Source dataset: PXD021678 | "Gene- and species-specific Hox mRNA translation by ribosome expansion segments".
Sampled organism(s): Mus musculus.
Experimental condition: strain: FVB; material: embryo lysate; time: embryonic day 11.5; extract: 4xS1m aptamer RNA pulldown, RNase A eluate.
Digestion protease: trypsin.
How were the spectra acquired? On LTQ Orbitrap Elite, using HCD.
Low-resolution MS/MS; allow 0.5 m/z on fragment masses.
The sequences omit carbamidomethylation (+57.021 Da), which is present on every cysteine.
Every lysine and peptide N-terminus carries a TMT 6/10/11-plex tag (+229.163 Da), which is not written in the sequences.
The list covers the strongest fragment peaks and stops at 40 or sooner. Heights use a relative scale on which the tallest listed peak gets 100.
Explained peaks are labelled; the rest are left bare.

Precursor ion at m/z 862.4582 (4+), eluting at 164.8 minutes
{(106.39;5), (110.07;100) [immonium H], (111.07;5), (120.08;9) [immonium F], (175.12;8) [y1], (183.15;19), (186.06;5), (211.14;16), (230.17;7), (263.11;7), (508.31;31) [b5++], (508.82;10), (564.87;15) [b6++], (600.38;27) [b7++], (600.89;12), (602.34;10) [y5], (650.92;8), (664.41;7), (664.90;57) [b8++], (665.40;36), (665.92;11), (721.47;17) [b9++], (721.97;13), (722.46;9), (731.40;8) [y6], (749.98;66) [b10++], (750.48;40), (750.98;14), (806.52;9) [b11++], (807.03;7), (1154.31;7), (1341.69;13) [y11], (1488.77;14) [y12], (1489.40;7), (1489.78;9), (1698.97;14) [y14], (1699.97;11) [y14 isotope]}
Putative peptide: AKELDLAELGLHPLFSSCFEEGELQR
Estimated probability: 0.99
PTMs: only the fixed ones; Formula: C148[13C]8H246N36[15N]2O47S; Theoretical neutral mass: 3445.7957 Da; Mass error: +2.3 ppm; Bonds covered: 13 of 25; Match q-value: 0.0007; Taxon: Mus musculus; Measured neutral mass: 3445.804 Da; Residues the ladder does not order: A1-D5, P13-L14, S16-E20, G22-Q25